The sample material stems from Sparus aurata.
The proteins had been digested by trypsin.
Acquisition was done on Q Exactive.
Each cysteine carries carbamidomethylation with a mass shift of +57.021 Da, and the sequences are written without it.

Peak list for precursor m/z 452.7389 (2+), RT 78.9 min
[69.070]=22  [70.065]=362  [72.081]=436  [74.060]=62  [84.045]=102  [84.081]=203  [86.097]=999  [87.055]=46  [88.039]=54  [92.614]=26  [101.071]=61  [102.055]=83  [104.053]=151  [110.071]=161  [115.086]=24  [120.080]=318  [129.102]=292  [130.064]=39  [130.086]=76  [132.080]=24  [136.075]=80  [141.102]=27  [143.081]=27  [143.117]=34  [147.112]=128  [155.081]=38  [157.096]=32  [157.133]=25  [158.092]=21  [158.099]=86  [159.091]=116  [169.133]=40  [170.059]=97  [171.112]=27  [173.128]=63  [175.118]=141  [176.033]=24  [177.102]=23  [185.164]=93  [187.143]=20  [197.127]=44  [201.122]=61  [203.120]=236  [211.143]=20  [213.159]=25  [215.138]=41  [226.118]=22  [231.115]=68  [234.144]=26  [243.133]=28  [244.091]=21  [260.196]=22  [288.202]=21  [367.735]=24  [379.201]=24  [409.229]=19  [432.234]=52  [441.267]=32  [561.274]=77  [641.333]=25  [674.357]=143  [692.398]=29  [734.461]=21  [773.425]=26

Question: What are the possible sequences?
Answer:
#1 MVIEWAR (secure, 99%)

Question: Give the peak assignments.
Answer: y1 (175.12), y3 (432.23), y4 (561.27), y5 (674.36), y6 (773.43), b2 (231.12), y1-NH3 (158.09), a2 (203.12), int VI-CO (185.16), int VI (213.16), int IE-CO (215.14), int IE (243.13), imm V (72.08), imm E-H2O (84.05), imm L/I (86.10), imm E (102.06), imm M (104.05), imm W (159.09)

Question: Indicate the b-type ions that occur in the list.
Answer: b2.

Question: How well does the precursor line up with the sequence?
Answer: Calculation gives m/z 452.7391, hence an error of -0.5 ppm.

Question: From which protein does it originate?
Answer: Beta-hexosaminidase (HEXB, A0A671W3X0), residues 269 to 275.

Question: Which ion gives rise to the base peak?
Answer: The signal at m/z 86.097 corresponds to imm L/I, namely the immonium ion of leucine or isoleucine.